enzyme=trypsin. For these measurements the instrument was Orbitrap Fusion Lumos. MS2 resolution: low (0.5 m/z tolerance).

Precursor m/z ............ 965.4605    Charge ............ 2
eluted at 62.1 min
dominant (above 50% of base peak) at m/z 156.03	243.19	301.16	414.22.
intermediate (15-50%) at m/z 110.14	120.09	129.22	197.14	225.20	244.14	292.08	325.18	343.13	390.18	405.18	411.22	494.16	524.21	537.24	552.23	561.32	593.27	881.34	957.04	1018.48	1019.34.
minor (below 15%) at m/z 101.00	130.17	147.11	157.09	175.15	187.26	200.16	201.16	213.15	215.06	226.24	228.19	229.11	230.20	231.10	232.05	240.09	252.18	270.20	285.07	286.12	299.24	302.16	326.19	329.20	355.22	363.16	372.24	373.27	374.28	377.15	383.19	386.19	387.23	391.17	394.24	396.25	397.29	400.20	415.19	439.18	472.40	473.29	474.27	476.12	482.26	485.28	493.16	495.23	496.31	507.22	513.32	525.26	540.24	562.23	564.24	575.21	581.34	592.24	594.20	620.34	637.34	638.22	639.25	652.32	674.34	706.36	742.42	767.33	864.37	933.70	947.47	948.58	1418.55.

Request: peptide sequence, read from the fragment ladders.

The precursor ion at m/z 965.4605 carries charge 2+, so its neutral mass is 1928.906 Da.

y ladder, read from the C-terminal end, beginning with water plus a proton (19.018):
y1 156.03: +137.01 = H
y2 243.19: +87.16 = S
y3 390.18: +146.99 = F
y4 537.24: +147.06 = F
y5 638.22: +100.98 = T
y6 767.33: +129.11 = E
y7 881.34: +114.01 = N
y8 1018.48: +137.14 = H
Last y ion to MH+: 911.43 = an unresolved gap

The b-ion series, read from the N-terminus, with a start of 1.007 (one proton):
b2 215.06: +214.05 = a mass that would fit D + V, or L/I + T
b3 343.13: +128.07 = K/Q
b4 414.22: +71.09 = A
b5 513.32: +99.10 = V
b7 742.42: +229.10 = a mass that would fit D + N, or K/Q + T

The complement of y 1018.48 lies 170.02 from b 742.42: a mass that would fit A + V, or G + L/I

Result: [214.05 Da](K/Q)AV[229.10 Da][170.02 Da]HNETFFSH, incomplete where a mass is shown.

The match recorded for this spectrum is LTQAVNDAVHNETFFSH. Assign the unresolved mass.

214.05 = LT (calculated 214.132)
229.10 = ND (calculated 229.070)
170.02 = AV (calculated 170.106)
Its calculated mass is 1928.902 Da, and the precursor gives 1928.906.

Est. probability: 99%
Interpreted peaks: 156.03 [y1]; 414.22 [b4]; 243.19 [y2]; 110.14 [imm. H]; 325.18 [b3-H2O]; 120.09 [imm. F]; 343.13 [b3]; 390.18 [y3]; 881.34 [y7]; 197.14 [b2-H2O]; 537.24 [y4]; 1018.48 [y8]; 415.19 [b4 iso1]; 638.22 [y5]; 215.06 [b2]; 496.31 [b5-NH3]; 513.32 [b5]; 864.37 [y7-NH3]; 767.33 [y6]; 187.26 [a2]; 396.25 [b4-H2O]; 652.32 [y11(2+)]; 742.42 [b7]; 386.19 [a4]; 620.34 [y5-H2O]; 485.28 [a5]